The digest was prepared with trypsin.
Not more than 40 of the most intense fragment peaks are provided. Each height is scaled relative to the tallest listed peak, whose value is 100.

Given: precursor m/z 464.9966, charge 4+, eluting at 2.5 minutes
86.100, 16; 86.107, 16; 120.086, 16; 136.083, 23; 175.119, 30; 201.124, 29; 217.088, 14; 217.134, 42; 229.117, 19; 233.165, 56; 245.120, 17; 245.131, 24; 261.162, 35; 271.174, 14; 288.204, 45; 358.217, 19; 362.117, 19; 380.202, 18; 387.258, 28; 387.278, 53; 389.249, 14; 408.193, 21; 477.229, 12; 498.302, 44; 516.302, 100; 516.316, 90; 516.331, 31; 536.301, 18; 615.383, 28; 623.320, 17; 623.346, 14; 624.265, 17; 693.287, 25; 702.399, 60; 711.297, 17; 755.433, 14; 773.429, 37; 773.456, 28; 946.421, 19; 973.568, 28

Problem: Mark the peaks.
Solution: 175.119 (y1), 201.124 (internal SL), 217.134 (internal FP-CO), 233.165 (a2), 245.131 (internal FP), 261.162 (b2), 271.174 (y2-NH3), 288.204 (y2), 358.217 (b3), 387.278 (y3), 408.193 (internal PFY), 498.302 (y4-H2O), 516.316 (y4), 615.383 (y5), 624.265 (internal PFYSE), 711.297 (internal PFYSES), 755.433 (y7-H2O), 773.456 (y7), 973.568 (y9)

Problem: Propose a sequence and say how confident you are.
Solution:
1) IFPFYSESLASVEVLR (prob. 99%)

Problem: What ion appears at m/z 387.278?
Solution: The annotation at m/z 387.278 is y3, which stands for the last 3 residues (VLR), charge 1+.

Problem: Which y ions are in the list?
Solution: y1, y2, y3, y4, y5, y7 and y9.

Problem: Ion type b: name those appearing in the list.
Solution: b2 and b3.